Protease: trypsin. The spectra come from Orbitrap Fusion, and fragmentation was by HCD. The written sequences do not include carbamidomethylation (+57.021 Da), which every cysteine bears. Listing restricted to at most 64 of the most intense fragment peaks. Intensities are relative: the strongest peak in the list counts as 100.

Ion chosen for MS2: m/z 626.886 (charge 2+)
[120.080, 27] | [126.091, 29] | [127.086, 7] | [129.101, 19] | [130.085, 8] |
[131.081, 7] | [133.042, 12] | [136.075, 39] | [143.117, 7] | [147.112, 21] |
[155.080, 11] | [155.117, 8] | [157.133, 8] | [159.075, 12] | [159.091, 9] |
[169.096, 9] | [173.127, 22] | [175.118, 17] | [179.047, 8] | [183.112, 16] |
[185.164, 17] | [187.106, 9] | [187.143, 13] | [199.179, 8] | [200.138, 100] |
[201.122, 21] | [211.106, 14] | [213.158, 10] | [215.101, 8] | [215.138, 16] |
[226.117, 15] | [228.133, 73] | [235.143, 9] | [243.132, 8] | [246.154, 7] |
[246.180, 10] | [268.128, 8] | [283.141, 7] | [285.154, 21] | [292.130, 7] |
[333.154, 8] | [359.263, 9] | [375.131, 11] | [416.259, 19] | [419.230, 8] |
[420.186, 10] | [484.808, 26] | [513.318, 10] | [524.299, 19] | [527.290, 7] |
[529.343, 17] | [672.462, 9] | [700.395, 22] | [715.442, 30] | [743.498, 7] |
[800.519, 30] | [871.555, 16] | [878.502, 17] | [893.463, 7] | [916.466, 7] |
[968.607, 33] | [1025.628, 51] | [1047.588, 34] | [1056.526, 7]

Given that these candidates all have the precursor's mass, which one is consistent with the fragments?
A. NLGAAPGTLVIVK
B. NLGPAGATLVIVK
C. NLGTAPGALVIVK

B (NLGPAGATLVIVK). Matched b and y ions stand at 10 for A, 13 for B and 9 for C.

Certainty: near certain
Marked peaks: internal GP-CO 127.09 | y(1)-H2O 129.10 | y(1)-NH3 130.09 | y(1) 147.11 | internal GP 155.08 | internal PA 169.10 | internal LV-CO 185.16 | internal TL-CO 187.14 | a(2) 200.14 | b(2)-NH3 211.11 | internal LV 213.16 | internal TL 215.14 | internal GPA 226.12 | b(2) 228.13 | y(2) 246.18 | b(3)-NH3 268.13 | b(3) 285.15 | y(3) 359.26 | y(10)(2+) 484.81 | y(11)(2+) 513.32 | y(6) 672.46 | y(7) 743.50 | y(8) 800.52 | y(9) 871.56 | y(10) 968.61 | y(11) 1025.63